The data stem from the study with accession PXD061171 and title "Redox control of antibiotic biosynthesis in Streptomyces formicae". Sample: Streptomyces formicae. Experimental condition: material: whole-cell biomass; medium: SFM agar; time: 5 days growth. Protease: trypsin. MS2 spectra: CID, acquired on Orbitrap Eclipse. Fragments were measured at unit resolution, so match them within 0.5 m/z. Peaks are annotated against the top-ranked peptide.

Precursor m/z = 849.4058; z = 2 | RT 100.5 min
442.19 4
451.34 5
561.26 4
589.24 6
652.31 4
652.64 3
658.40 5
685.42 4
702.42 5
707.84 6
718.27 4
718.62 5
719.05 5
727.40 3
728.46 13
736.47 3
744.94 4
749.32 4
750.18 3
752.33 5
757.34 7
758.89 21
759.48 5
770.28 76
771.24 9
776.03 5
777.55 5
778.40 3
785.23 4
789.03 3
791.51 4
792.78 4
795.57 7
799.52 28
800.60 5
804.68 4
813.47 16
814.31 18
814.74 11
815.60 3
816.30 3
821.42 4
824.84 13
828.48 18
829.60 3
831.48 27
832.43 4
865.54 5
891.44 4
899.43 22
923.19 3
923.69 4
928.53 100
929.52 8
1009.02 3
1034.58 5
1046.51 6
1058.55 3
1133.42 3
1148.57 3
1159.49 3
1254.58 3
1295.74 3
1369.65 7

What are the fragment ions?
y(7) 770.28, y(8) 899.43, y(9) 1046.51, y(10) 1159.49, b(4) 799.52, b(5) 928.53, b(9) 1254.58, b(10) 1369.65, y(7)-18 752.33, y(7) iso1 771.24, b(4) iso1 800.60, b(5) iso1 929.52

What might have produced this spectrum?
(tmtpro)-SFLFEPGGDDFY
Reliability: very high, 99%
Other contenders: -